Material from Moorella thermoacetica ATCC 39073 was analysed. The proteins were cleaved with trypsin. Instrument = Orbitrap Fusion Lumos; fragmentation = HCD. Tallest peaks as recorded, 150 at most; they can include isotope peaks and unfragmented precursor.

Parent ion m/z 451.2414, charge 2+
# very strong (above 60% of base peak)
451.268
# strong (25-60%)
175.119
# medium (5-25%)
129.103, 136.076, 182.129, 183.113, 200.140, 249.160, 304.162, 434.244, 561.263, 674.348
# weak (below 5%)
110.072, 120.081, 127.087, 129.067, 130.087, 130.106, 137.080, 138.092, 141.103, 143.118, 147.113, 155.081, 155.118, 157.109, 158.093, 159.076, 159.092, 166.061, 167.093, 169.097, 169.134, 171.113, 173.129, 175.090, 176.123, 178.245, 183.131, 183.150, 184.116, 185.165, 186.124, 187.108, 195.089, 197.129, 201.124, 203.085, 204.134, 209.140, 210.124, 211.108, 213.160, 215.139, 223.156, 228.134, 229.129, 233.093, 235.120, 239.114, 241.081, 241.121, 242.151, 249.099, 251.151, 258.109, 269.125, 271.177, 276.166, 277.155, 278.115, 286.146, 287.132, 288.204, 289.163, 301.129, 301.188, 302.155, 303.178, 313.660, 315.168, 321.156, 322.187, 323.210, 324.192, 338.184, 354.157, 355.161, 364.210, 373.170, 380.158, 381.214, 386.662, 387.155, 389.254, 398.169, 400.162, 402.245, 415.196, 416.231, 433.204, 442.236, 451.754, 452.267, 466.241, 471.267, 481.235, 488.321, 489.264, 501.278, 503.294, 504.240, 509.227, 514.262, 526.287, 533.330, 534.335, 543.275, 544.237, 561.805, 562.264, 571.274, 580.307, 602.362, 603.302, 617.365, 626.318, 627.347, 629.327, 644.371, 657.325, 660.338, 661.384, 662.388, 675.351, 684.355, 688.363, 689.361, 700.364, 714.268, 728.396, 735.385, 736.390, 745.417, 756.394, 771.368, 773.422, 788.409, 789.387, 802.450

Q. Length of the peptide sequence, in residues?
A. Number of residues: 8.

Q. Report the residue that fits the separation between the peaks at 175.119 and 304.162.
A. It works out to 129.043, which fits glutamate (E) (residue mass 129.043).

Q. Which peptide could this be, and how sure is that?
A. QVLGAEER
Confidence in the match: 99%

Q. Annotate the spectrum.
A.
mz,ion
175.119,y1
561.263,y5
674.348,y6
200.140,a2
304.162,y2
210.124,b2-H2O
158.093,y1-NH3
442.236,precursor-H2O^2
504.240,y4
433.204,y3
185.165,VL-CO internal
773.422,y7
675.351,y6+i
228.134,b2
562.264,y5+i
129.067,GA internal
287.132,y2-NH3
324.192,b3-NH3
171.113,LG internal
580.307,b6-H2O
544.237,y5-NH3
657.325,y6-NH3
258.109,GAE internal
211.108,b2-NH3
381.214,b4-NH3
176.123,y1+i
157.109,y1-H2O
143.118,LG-CO internal
756.394,y7-NH3
323.210,b3-H2O
242.151,LGA internal
213.160,VL internal
415.196,y3-H2O
Probable co-eluting peptide: GGSVVTQVR (2+, m/z 451.76): y3 402.245, y4 503.294, y5 602.362, b7 629.327, b8 728.396